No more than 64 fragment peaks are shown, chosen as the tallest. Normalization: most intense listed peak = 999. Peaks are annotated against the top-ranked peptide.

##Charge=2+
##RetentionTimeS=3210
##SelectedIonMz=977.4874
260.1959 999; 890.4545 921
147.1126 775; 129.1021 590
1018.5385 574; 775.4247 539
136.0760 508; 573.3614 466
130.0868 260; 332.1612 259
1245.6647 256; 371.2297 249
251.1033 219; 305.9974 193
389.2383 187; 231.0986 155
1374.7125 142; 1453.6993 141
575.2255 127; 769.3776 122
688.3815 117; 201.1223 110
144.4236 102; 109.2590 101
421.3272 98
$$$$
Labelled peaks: 147.11 y1, 260.20 y2, 389.24 y3, 573.36 y5, 688.38 y6, 775.42 y7, 890.45 y8, 1018.54 y9, 1245.66 y11, 1374.71 y12, 251.10 b2, 129.10 y1-H2O, 130.09 y1-NH3, 371.23 y3-H2O, 332.16 b3-H2O, 201.12 int. VT, 231.10 int. TE, 136.08 Y immonium
Peptide call: YSVTEENLKN[+0.9840]SDAIEIK, probability 0.98
Formula: C84H136N20O33
Calculated monoisotopic mass: 1952.9579 Da
Precursor mass error: +1.2 ppm
Intensity explained: 89%
Cleavages seen: 11 of 16
From protein: Oxidative stress glutamate synthase (CD630_08280, Q18A21)
Protein positions: 214-230
Protein's organism: Clostridioides difficile
Neutral mass: 1952.960 Da

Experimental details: Organism of origin: Clostridioides difficile 630. Conditions of this sample: strain: 630; material: spores; extract: total spore proteins, urea 8 M. Digestion: trypsin. Instrument: Q Exactive HF; fragmentation: HCD.